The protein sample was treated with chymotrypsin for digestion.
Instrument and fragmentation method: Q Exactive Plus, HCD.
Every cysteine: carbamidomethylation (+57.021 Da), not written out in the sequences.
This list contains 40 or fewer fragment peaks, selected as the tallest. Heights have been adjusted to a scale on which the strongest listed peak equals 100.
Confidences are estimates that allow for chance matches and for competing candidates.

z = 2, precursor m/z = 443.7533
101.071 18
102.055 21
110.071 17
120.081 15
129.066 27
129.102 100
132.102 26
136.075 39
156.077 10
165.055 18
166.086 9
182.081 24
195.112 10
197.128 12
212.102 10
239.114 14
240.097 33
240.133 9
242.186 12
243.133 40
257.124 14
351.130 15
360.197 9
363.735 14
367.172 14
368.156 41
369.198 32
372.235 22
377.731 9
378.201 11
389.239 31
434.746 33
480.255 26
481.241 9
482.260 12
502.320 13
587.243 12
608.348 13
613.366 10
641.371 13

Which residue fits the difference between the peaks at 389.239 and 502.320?
The spacing comes out at 113.081. That corresponds to leucine or isoleucine (L/I), residue mass 113.084.

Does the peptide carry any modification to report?
No, none to report.

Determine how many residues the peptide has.
7 residues.

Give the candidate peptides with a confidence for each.
QQQLKEL
Assignment confidence: 0.99

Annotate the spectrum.
ion	m/z
b3-NH3	368.156
y2-H2O	243.133
b2-NH3	240.097
prec-H2O++	434.746
b6-H2O++	369.198
y3	389.239
y1	132.102
b4-H2O	480.255
imm. E	102.055
a1	101.071
b3-H2O	367.172
b2-H2O	239.114
b2	257.124
b5-H2O	608.348
y4	502.320
internal-LK	242.186
b6++	378.201
b4-NH3	481.241